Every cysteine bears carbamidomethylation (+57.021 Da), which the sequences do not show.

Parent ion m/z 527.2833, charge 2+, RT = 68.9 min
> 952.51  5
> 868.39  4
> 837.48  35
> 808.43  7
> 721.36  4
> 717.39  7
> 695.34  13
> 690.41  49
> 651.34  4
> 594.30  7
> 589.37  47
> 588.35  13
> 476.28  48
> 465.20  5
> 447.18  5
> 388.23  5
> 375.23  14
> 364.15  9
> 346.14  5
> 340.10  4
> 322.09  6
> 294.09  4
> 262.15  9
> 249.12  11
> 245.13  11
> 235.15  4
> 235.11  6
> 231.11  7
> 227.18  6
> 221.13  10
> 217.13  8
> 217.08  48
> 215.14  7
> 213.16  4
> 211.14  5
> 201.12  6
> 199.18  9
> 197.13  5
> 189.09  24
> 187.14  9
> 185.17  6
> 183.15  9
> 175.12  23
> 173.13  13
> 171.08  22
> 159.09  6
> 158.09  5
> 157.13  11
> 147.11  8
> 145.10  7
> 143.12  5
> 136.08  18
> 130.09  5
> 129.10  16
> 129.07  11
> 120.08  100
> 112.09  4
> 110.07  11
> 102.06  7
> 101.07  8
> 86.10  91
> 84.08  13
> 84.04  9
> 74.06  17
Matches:
1. TDFTLTISR - 99%
Mods: none; Chemical formula: C46H76N12O16; Calculated monoisotopic mass: 1052.5502 Da; Share of listed intensity explained: 66%; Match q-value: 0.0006; Precursor neutral mass: 1052.552 Da; Order not fixed by the main ion series: none
Interpreted peaks:
175.12 y1
262.15 y2
375.23 y3
476.28 y4
589.37 y5
690.41 y6
837.48 y7
952.51 y8
217.08 b2
364.15 b3
465.20 b4
158.09 y1-17
346.14 b3-18
74.06 a1
189.09 a2
173.13 IS-28 internal
187.14 TL-28 internal
197.13 TL-18 internal
201.12 IS internal
215.14 TL internal
221.13 FT-28 internal
231.11 FT-18 internal
249.12 FT internal
86.10 L/I immonium
112.09 R-17 immonium
120.08 F immonium

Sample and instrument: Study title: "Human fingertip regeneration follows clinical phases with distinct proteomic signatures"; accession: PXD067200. Species of origin: Homo sapiens. Sample conditions: material: wound fluid; clinical group: fingertip amputation wound; treatment: silicone finger cap. Enzyme used for proteolysis: trypsin. Which instrument? Q Exactive HF.